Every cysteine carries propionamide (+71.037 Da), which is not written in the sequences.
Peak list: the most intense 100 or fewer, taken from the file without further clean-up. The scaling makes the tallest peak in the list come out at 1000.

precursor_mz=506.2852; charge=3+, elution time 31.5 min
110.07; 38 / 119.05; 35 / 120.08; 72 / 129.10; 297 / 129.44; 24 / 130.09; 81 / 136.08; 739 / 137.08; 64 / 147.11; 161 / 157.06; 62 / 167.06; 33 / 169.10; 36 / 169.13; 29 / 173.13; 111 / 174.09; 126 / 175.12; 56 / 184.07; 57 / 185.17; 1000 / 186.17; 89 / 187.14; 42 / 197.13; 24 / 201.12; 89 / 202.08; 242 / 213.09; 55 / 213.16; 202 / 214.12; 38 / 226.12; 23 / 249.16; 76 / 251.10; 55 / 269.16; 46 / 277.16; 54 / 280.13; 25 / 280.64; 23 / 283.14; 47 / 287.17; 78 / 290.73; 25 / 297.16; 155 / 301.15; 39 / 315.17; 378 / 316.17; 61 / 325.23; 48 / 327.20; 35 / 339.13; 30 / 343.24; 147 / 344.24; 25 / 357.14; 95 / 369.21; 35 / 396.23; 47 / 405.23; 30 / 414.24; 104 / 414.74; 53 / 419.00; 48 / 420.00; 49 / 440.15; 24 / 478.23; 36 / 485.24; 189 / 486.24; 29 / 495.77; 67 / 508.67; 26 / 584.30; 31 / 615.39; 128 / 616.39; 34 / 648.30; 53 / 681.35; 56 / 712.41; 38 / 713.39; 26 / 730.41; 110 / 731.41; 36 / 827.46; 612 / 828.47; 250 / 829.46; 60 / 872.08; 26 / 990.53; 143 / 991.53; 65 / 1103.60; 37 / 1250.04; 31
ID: LVNSLYPDGSKPVK, secure
Modifications: none
Theoretical neutral mass: 1515.8297 Da
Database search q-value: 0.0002
Protein's organism: Homo sapiens
Annotated peaks:
a2: 185.17
Y immonium: 136.08
y8: 827.46
int(NSL): 315.17
y1-H2O: 129.10
y8+i: 828.47
int(NS): 202.08
b2: 213.16
int(PDGSK): 485.24
y1: 147.11
int(NSL-H2O): 297.16
y3: 343.24
y9: 990.53
y6: 615.39
int(NS-CO): 174.09
int(SL-CO): 173.13
y7: 730.41
b4: 414.24
int(PDGS): 357.14
a2+i: 186.17
int(SL): 201.12
y1-NH3: 130.09
int(LY-CO): 249.16
y9^2: 495.77
y9+i: 991.53
Y immonium+i: 137.08
int(NSL)+i: 316.17
y8+2i: 829.46
int(NS-H2O): 184.07
int(PD): 213.09
int(LY): 277.16
y3-H2O: 325.23
int(VNS-H2O): 283.14
b4-H2O: 396.23
int(VNS): 301.15
int(VN): 214.12
y7-H2O: 712.41
int(NSLY): 478.23
y7+i: 731.41
b3: 327.20
y6+i: 616.39
y8-H2O^2: 405.23
int(PV-CO): 169.13
y7-NH3: 713.39
y3+i: 344.24
int(PV): 197.13

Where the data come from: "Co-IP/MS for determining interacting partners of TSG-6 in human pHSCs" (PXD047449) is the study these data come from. The biological source of the sample is Homo sapiens. Sample conditions: material: primary hepatic stellate cells; treatment: vehicle (PBS); time: 1 h; extract: anti-His tag co-immunoprecipitation. Digested with trypsin. Spectra were recorded on Orbitrap Fusion using HCD fragmentation.